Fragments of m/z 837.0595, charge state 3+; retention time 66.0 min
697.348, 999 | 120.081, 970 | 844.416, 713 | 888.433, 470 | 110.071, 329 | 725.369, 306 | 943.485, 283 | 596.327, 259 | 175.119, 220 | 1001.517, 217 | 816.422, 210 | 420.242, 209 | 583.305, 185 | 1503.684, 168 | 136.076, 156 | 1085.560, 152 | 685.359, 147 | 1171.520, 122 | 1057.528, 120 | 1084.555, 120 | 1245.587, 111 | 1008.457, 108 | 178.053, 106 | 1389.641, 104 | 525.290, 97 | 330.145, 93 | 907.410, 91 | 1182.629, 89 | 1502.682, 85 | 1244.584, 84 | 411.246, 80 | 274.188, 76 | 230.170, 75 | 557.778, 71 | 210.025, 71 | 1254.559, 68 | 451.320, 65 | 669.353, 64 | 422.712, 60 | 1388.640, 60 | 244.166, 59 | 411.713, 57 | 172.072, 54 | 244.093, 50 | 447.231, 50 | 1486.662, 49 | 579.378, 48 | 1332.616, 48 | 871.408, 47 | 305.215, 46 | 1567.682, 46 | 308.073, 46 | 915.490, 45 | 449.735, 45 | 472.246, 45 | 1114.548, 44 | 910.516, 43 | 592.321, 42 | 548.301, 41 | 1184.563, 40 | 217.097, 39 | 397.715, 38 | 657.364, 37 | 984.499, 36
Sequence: [+304.2071]-DYNFVNGSC[+57.0215]M[+15.9949]LYEANHVR
Certainty: very strong
Modifications: a TMTpro tag on the N-terminus, carbamidomethylation on C9 and oxidation on M10
Monoisotopic mass: 2508.1487 Da
Precursor mass error: +3.2 ppm
Share of listed intensity explained: 76%
Bonds covered: 15 of 17
Peak annotations: 110.071: imm. H; 120.081: imm. F; 136.076: imm. Y; 172.072: internal NG; 175.119: y1; 274.188: y2; 305.215: whole tag; 308.073: internal C[+57.0215]M[+15.9949]; 411.246: y3; 420.242: b1; 525.290: y4; 583.305: b2; 596.327: y5; 669.353: a3; 697.348: b3; 725.369: y6; 816.422: a4; 844.416: b4; 871.408: y7-NH3; 888.433: y7; 915.490: a5; 943.485: b5; 984.499: y8-NH3; 1001.517: y8; 1057.528: b6; 1084.555: y9-CH4SO; 1085.560: y9-CH4SO iso1; 1114.548: b7; 1184.563: b8-NH3; 1244.584: y10-CH4SO; 1245.587: y10-CH4SO iso1; 1388.640: y12-CH4SO; 1502.682: y13-CH4SO

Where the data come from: Organisms in this study: Acyrthosiphon pisum and Mus musculus. Conditions of this sample: material: tissue membrane protein fraction (pooled TMT mix of six tissues); tmt channels: kidney, heart, brain, liver, brown adipose tissue, white adipose tissue (2 replicates each), tissue mixture; extract: SDC-ACE enriched de-palmitoylated peptides; method: TMTpro labelling, high pH RP fractionation, Orbitrap Exploris 480, HCD; fraction: high pH fraction 04. Enzymatic digestion was performed using trypsin. Peptides were fragmented with HCD.